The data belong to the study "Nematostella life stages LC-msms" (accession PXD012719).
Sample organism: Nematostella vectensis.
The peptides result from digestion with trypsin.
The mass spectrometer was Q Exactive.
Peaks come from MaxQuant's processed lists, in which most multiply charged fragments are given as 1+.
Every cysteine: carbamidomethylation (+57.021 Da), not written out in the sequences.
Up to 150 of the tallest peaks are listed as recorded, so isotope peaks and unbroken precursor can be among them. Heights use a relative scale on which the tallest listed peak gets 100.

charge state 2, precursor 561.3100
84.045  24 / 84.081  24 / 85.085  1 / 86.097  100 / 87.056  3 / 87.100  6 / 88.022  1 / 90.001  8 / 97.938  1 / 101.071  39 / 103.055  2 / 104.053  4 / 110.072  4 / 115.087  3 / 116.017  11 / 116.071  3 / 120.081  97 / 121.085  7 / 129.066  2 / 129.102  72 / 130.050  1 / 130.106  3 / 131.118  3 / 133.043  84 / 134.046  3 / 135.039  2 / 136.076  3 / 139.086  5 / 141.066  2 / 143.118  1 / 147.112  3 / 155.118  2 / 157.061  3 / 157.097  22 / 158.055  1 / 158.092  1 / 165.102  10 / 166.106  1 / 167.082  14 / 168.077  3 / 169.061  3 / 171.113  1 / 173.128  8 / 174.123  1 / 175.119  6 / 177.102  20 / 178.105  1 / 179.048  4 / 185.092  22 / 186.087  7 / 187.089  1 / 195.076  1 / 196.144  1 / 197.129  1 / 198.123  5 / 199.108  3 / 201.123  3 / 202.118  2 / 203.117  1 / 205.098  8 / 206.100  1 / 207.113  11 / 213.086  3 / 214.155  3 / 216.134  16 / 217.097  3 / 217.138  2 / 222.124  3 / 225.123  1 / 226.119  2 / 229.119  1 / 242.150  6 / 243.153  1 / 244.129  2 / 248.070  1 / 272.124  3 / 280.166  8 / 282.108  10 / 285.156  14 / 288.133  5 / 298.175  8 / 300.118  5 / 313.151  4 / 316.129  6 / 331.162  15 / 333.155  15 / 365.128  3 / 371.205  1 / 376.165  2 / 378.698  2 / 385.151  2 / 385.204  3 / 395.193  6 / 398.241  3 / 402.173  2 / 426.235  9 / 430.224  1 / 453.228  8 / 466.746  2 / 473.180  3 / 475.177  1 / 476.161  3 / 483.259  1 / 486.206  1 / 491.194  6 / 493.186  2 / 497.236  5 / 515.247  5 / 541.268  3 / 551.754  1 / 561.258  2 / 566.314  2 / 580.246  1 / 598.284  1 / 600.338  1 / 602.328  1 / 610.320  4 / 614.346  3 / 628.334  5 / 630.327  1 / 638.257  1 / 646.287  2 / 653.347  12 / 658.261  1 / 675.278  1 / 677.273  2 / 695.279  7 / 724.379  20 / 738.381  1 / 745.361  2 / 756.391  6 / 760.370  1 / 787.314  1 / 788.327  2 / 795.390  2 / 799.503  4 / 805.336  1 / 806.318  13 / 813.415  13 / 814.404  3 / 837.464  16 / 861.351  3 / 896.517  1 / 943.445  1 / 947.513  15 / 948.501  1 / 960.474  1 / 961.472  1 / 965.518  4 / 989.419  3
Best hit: GVQLASIFMR
Match confidence: 99%
Other contenders: none
Elemental formula: C50H84N14O13S
Monoisotopic mass: 1120.6063 Da
Intensity explained: 47%
Bonds covered: 7 of 9
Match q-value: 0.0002
Protein: Constitutive coactivator of PPAR-gamma-like protein 1 homolog (NEMVEDRAFT_v1g240506, A7RT77)
Position in protein: 718-727
Protein's organism: Nematostella vectensis
Annotation:
84.045: immonium Q-NH3
86.097: immonium L/I
87.100: immonium L/I isotope
101.071: immonium Q
104.053: immonium M
120.081: immonium F
121.085: immonium F isotope
129.102: a2
130.106: a2 isotope
139.086: b2-H2O
157.097: b2
158.092: y1-NH3
173.128: internal-SI-CO
175.119: y1
201.123: internal-SI
214.155: internal-QL-CO
242.150: internal-QL
243.153: internal-QL isotope
285.156: b3
398.241: b4
453.228: y3
483.259: y8++
566.314: y4
653.347: y5
724.379: y6
837.464: y7
947.513: b9
948.501: y8-NH3
965.518: y8